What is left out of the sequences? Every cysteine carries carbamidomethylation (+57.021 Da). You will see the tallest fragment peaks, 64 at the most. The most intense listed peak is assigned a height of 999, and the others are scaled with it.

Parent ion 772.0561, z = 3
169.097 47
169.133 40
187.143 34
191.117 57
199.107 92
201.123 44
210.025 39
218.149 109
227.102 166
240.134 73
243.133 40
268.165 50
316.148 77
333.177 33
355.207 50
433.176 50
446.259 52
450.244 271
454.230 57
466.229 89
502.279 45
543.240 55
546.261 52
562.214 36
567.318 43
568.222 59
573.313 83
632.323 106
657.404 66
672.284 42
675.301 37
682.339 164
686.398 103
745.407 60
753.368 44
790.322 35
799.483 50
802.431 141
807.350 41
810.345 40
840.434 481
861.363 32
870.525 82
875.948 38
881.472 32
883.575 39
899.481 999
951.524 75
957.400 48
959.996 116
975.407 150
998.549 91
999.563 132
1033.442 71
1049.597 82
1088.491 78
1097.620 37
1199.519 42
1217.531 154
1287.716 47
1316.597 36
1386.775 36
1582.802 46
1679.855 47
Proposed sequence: ISDMVEDAGGLEVVPGLGELDAK (0.99)
Modifications: none
Elemental formula: C99H164N24O37S
Precursor mass error: +2.4 ppm
Explained intensity: 51%
Cleavages seen: 17 of 22
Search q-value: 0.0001
Order not fixed by the main ion series: I1-S2, M4-V5, G18-E19, A22-K23
Explained peaks:
mz,ion
218.149,y_2
333.177,y_3
446.259,y_4
632.323,y_6
745.407,y_7
802.431,y_8
899.481,y_9
450.244,y_9++
998.549,y_10
1097.620,y_11
201.123,b_2
316.148,b_3
546.261,b_5
675.301,b_6
790.322,b_7
861.363,b_8
975.407,b_10
1088.491,b_11
1217.531,b_12
1316.597,b_13
881.472,y_9-H2O
875.948,y_18-H2O++
957.400,b_10-H2O
1199.519,b_12-H2O
243.133,int LE
268.165,int PGL
433.176,int SDMV
454.230,int PGLGE

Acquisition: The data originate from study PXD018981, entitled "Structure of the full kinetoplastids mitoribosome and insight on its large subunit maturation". The study's record names Leishmania tarentolae and Trypanosoma cruzi cruzi. Peptides were produced with trypsin as the protease. The mass spectrometer was Q Exactive.